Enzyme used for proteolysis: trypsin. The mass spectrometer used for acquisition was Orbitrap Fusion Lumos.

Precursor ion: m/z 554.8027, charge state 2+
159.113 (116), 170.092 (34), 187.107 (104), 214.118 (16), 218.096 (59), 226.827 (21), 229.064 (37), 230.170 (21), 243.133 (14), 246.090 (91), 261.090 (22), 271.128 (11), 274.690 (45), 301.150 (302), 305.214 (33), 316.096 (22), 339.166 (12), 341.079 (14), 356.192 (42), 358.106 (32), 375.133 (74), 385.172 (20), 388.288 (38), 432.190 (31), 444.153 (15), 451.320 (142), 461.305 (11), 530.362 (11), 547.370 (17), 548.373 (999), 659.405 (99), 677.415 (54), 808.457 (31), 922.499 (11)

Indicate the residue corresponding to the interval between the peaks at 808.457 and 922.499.
For a gap of 114.042, the match is asparagine (N), with residue mass 114.043.

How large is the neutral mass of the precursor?
By the relation M = (m/z − 1.00728) × 2, M is 1107.591 Da.

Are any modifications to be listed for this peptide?
Yes. Modification list: a TMTpro tag on K7.

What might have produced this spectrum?
SVNMEPK[+304.2071]
Match probability: 0.99
Competing matches: none found

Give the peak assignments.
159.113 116 a2
170.092 34 n/a
187.107 104 b2
214.118 16 internal VN
218.096 59 internal NM-CO
226.827 21 n/a
229.064 37 n/a
230.170 21 n/a
243.133 14 n/a
246.090 91 internal NM
261.090 22 internal ME
271.128 11 n/a
274.690 45 n/a
301.150 302 b3
305.214 33 intact tag
316.096 22 n/a
339.166 12 n/a
341.079 14 n/a
356.192 42 n/a
358.106 32 n/a
375.133 74 internal NME
385.172 20 n/a
388.288 38 n/a
432.190 31 b4
444.153 15 n/a
451.320 142 y1
461.305 11 n/a
530.362 11 y2-H2O
547.370 17 n/a
548.373 999 y2
659.405 99 y3-H2O
677.415 54 y3
808.457 31 y4
922.499 11 y5

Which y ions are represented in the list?
y1, y2, y3, y4 and y5.

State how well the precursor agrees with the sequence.
Theory gives m/z 554.8032; the error is then -0.9 ppm.

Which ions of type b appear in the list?
b2, b3 and b4.